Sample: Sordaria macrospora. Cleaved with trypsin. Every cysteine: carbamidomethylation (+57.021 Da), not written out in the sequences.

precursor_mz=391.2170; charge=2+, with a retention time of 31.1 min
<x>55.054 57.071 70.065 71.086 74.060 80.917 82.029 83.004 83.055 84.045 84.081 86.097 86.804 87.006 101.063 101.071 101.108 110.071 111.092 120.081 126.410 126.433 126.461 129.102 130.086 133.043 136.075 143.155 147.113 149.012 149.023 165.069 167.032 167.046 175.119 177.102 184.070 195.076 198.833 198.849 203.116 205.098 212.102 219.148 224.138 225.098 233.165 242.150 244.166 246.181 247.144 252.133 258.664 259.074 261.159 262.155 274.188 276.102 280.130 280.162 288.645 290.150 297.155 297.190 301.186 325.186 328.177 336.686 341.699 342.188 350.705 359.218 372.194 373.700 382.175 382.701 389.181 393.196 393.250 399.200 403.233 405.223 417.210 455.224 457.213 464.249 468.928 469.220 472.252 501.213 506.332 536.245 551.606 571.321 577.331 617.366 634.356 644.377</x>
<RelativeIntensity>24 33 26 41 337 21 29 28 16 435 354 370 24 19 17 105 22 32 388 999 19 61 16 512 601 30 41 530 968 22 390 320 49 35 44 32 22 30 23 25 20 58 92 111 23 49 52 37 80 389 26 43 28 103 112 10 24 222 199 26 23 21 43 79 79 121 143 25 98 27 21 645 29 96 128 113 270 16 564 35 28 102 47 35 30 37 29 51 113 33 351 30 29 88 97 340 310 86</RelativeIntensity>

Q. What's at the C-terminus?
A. Lysine (K).

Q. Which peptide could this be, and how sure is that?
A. FGLYGPK (98%)

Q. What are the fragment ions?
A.
m/z 120.081: F immonium
m/z 147.113: y1
m/z 130.086: y1-NH3
m/z 129.102: y1-H2O
m/z 86.097: L/I immonium
m/z 84.081: K-NH3 immonium
m/z 634.356: y6
m/z 382.701: precursor-NH3++
m/z 577.331: y5
m/z 244.166: y2
m/z 301.186: y3
m/z 205.098: b2
m/z 136.075: Y immonium
m/z 464.249: y4
m/z 177.102: a2
m/z 70.065: P immonium
m/z 101.108: K immonium

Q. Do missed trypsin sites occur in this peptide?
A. Missed cleavages: none.

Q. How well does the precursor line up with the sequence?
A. Expected m/z 391.2158; deviation +3.1 ppm.

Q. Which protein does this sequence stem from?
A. FAD-binding PCMH-type domain-containing protein (SMACR_00547, A0A8S8ZZL1), residues 366 to 372.